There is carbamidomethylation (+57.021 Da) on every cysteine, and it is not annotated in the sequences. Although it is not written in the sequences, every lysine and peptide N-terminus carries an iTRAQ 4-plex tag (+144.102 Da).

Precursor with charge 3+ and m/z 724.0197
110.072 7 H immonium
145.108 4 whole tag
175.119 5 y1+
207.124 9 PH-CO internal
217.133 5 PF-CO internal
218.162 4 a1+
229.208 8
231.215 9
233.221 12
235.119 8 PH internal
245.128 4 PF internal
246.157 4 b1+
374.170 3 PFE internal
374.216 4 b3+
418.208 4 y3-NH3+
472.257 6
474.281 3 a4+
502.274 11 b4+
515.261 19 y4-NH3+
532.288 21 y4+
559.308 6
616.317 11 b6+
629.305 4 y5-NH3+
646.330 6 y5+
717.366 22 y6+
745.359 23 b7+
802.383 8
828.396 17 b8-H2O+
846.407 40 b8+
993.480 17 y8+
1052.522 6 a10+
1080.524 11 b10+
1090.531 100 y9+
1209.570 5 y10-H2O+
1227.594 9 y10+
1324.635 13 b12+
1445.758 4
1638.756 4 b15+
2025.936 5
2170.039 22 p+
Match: TAGQGGETPHPFEANPPYR
Confidence in the match: 99%
Monoisotopic mass: 2169.0361 Da
Share of listed intensity explained: 88%
Bonds covered: 14 of 18
Measured neutral mass: 2169.037 Da

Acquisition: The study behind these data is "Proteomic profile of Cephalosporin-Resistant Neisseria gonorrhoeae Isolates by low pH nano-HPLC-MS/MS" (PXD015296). Sample organism: Neisseria gonorrhoeae. Sample conditions: material: cells; medium: GC agar; time: 20 h growth; extract: whole-cell lysate, tryptic peptides; itraq channels: reference strain ATCC 49226 (114) and three cephalosporin-resistant clinical isolates (115, 116, 117). Digested with trypsin. The mass spectrometer was Q Exactive.